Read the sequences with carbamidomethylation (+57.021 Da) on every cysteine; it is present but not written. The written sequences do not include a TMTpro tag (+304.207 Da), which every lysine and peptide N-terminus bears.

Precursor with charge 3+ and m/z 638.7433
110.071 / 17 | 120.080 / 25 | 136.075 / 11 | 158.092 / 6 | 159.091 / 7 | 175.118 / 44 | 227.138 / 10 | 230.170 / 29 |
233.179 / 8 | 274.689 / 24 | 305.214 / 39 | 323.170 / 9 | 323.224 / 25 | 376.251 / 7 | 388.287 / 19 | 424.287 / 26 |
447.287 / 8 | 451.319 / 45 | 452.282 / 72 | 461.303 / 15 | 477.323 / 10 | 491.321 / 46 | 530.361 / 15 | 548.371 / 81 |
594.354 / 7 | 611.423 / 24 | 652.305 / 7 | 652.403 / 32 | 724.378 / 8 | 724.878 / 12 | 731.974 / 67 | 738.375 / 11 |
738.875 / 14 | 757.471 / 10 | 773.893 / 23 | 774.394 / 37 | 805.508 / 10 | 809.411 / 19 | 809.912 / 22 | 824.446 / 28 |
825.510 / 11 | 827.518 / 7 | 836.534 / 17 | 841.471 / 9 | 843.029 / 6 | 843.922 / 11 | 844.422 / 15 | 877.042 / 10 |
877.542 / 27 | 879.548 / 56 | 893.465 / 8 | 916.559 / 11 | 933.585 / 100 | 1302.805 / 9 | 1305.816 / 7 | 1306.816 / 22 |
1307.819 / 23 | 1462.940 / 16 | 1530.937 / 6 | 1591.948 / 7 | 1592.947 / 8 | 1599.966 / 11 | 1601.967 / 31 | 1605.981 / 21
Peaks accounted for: y1 (175.12), y5 (611.42), y7 (836.53), y8 (933.59), y10 (1462.94), y10++ (731.97), b1 (452.28), b3++ (491.32), b6++ (652.40), b8++ (757.47), y1-NH3 (158.09), y8-NH3 (916.56), a1 (424.29), internal PPQ (323.17), imm F (120.08), tag ion (305.21)
Leading candidate: FPKPPQPIILR
ID confidence: 99%
Elemental formula: C80[13C]14H154N18[15N]4O19
Precursor error: -1.6 ppm
Matched intensity: 39%
Bonds covered: 6 of 10
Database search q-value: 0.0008
Protein: Laminin subunit alpha-5 (LAMA5, O15230)
Location: 1225-1235
Residues whose order the peaks leave open: P2-K3, P5-Q6, P7-I8

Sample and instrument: Origin (species): Homo sapiens. For digestion, trypsin was used. MS/MS on Orbitrap Exploris 480, fragmentation by HCD.